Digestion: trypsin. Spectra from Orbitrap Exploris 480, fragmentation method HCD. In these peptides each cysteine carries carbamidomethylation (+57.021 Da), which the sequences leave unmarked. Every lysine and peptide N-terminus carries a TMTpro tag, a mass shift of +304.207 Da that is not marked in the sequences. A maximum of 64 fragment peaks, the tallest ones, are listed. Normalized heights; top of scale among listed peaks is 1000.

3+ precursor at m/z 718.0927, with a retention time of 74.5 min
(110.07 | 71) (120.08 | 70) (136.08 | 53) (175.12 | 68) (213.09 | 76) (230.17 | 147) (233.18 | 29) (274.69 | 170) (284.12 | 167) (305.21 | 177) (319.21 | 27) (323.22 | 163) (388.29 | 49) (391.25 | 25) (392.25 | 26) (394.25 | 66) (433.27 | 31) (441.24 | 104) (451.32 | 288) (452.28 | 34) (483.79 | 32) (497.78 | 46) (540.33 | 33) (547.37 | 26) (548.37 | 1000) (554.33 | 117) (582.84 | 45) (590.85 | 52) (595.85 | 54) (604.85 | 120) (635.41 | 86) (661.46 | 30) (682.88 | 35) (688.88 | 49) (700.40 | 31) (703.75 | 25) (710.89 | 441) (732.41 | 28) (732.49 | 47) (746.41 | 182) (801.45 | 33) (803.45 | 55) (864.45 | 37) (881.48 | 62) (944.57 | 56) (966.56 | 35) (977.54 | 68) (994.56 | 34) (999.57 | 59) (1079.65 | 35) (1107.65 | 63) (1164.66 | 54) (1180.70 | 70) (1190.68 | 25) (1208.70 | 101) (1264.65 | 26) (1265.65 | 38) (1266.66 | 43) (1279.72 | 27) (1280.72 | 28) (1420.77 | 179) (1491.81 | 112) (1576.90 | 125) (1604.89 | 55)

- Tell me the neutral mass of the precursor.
  Computed: 2151.256 Da. Method: (m/z − 1.00728) × 3.

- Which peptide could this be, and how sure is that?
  {"QRYEILTPN(deam)AIPK": "99%"}

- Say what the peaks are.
  451.32 [y1] | 548.37 [y2] | 274.69 [y2^2+] | 661.46 [y3] | 732.49 [y4] | 944.57 [y6] | 433.27 [b1] | 881.48 [b4] | 441.24 [b4^2+] | 994.56 [b5] | 497.78 [b5^2+] | 1107.65 [b6] | 554.33 [b6^2+] | 1208.70 [b7] | 604.85 [b7^2+] | 1420.77 [b9] | 710.89 [b9^2+] | 1491.81 [b10] | 746.41 [b10^2+] | 1604.89 [b11] | 864.45 [b4-NH3] | 977.54 [b5-NH3] | 1190.68 [b7-H2O] | 595.85 [b7-H2O^2+] | 966.56 [a5] | 1079.65 [a6] | 1180.70 [a7] | 1576.90 [a11] | 213.09 [internal PN(deam)] | 284.12 [internal PN(deam)A] | 136.08 [imm Y] | 305.21 [intact tag]

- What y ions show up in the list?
  y1, y2, y3, y4 and y6.

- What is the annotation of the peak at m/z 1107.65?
  You are looking at b6 at m/z 1107.65, which corresponds to the first 6 residues (QRYEIL), charge 1+.

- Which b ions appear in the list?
  b1, b4, b5, b6, b7, b9, b10 and b11.